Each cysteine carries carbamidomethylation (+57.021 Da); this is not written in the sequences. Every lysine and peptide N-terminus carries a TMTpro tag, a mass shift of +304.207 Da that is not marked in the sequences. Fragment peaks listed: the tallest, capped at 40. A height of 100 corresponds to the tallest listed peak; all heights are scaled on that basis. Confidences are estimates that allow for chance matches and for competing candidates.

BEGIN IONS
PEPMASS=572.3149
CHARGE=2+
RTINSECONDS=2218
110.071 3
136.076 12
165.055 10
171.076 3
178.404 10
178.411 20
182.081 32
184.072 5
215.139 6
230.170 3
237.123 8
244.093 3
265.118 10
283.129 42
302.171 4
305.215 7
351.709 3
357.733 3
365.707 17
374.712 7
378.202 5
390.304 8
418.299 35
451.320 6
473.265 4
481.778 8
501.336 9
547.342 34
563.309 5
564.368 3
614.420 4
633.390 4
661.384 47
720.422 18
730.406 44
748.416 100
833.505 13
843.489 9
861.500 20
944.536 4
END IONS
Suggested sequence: IENSLTY
Confidence: very strong
Not ruled out: n/a
Modifications: only the fixed ones; Elemental formula: C45[13C]7H83N9[15N]2O17; Error: +0.7 ppm; Cleavage: one end was not made by the enzyme; Order not fixed by the main ion series: none
Identified fragments:
182.081: y1 +Y
283.129: y2 +T
418.299: b1 +I
547.342: b2 +E
661.384: b3 +N
748.416: b4 +S
861.500: b5 +L
265.118: y2-H2O
378.202: y3-H2O
730.406: b4-H2O
843.489: b5-H2O
944.536: b6-H2O
390.304: a1
633.390: a3
720.422: a4
833.505: a5
563.309: p-H2O++
215.139: internal LT
244.093: internal EN
302.171: internal SLT
136.076: imm Y
305.215: intact tag

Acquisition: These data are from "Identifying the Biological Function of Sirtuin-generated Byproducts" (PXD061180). In terms of species, the sample is from Homo sapiens. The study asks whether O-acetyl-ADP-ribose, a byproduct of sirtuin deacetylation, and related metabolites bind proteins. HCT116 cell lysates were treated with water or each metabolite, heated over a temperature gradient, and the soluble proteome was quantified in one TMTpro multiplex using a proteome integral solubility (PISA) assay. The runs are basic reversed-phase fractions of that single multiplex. Recorded for this sample: strain: HCT116; material: cell lysate; extract: soluble fraction after 48-58 °C heat gradient; multiplexed treatments: water control, O-acetyl-ADP-ribose, ADP-ribose, nicotinamide, NAD, AMP (1 mM each). The proteins were cleaved with trypsin. Instrument and fragmentation method: Orbitrap Fusion Lumos, HCD.